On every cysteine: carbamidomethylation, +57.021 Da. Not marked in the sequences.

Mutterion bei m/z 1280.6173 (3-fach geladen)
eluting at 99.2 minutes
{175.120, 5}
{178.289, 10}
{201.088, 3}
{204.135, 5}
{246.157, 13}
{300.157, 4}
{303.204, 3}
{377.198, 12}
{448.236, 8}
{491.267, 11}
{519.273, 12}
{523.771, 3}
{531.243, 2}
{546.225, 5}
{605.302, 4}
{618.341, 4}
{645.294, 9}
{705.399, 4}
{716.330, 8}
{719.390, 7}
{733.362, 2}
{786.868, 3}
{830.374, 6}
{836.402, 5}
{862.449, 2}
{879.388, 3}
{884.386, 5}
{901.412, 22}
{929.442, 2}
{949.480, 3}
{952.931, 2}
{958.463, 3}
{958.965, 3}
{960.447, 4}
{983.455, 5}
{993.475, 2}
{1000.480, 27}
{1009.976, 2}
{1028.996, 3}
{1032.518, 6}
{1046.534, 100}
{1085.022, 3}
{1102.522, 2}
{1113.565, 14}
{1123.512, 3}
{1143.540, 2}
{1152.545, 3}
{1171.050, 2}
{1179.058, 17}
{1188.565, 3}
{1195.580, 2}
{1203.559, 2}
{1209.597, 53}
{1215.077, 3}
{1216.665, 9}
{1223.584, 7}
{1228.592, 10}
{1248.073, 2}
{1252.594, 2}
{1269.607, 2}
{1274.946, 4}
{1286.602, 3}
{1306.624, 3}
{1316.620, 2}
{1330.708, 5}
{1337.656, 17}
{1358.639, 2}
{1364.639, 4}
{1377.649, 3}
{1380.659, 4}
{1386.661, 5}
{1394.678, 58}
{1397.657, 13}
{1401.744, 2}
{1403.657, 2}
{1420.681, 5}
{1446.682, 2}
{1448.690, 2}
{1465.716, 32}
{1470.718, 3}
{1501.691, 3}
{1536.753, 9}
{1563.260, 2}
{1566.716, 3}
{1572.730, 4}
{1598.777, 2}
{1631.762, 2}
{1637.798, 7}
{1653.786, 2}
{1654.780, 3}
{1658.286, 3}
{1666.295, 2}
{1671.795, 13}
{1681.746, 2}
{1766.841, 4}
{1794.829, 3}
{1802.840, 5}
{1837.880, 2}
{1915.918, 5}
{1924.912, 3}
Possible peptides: {"AEVMDVANAVLDGTDAVMLSAETAAGQYPSE[Methyl]TVAAMAR": "strong, 90%"}
Formula: C161H263N43O59S3
Calculated monoisotopic mass: 3838.8063 Da
Precursor mass error: +6.2 ppm
Bond coverage: 34 of 37
Protein: Pyruvate kinase II (pykA, P21599)
Precursor neutral mass: 3838.830 Da
Residues the ladder does not order: A1-E2, M4-D5, G13-T14
Labelled peaks: 175.120 y1 | 201.088 b2 | 246.157 y2 | 300.157 b3 | 377.198 y3 | 448.236 y4 | 519.273 y5 | 523.771 y10 2+ | 546.225 b5 | 605.302 y11 2+ | 618.341 y6 | 645.294 b6 | 716.330 b7 | 719.390 y7 | 733.362 y14 2+ | 830.374 b8 | 862.449 y8 | 884.386 b9-NH3 | 901.412 b9 | 949.480 y9 | 983.455 b10-NH3 | 1000.480 b10 | 1046.534 y10 | 1085.022 y21 2+ | 1113.565 b11 | 1209.597 y11 | 1228.592 b12 | 1269.607 y25-NH3 2+ | 1274.946 p-NH3 3+ | 1306.624 y26 2+ | 1337.656 y12 | 1377.649 y13-NH3 | 1386.661 b14 | 1394.678 y13 | 1420.681 y28 2+ | 1448.690 y14-NH3 | 1465.716 y14 | 1501.691 b15 | 1536.753 y15 | 1572.730 b16 | 1637.798 y16 | 1653.786 b17-H2O | 1654.780 b17-NH3 | 1671.795 b17 | 1766.841 y17 | 1802.840 b18 | 1837.880 y18 | 1915.918 b19 | 1924.912 y19

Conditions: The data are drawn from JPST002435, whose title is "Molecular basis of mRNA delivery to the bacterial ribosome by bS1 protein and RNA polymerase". Sample: Escherichia coli. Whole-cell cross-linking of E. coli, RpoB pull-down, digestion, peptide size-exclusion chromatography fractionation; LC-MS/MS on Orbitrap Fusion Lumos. The sample: fraction: peptide SEC fraction 5. The proteins were cleaved with trypsin. The mass spectrometer used was Orbitrap Fusion Lumos, with HCD as the fragmentation method.